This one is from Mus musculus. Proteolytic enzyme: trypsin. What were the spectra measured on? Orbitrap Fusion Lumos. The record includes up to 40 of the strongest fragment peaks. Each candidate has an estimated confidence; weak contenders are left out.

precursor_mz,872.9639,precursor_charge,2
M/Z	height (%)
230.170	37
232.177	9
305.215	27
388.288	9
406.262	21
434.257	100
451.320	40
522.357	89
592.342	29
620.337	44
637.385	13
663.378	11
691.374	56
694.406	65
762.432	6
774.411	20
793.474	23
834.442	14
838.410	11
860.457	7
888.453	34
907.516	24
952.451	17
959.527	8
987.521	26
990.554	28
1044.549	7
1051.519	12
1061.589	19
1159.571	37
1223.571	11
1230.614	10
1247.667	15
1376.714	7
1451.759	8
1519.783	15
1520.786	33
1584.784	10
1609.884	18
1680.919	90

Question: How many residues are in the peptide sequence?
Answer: Residues: 10.

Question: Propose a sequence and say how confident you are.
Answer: (+304.21)-EWAM(+15.99)NVGDAK(+304.21)
ID confidence: 99%

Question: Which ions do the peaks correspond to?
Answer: 434.257 = b1, 522.357 = y2, 694.406 = y4, 691.374 = b3, 620.337 = b2, 451.320 = y1, 1159.571 = b8-CH4SO, 888.453 = b5-CH4SO, 592.342 = a2, 990.554 = y7-CH4SO, 305.215 = intact tag, 987.521 = b6-CH4SO, 907.516 = y6, 793.474 = y5, 406.262 = a1, 774.411 = b4-CH4SO, 1061.589 = y8-CH4SO, 952.451 = b5, 1247.667 = y9-CH4SO, 637.385 = y3, 1051.519 = b6, 1223.571 = b8, 663.378 = a3, 838.410 = b4, 1230.614 = b9-CH4SO, 1044.549 = b7-CH4SO

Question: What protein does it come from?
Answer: Catechol O-methyltransferase (Comt, O88587), residues 80 to 89.

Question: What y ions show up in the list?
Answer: y1, y2, y3, y4, y5 and y6.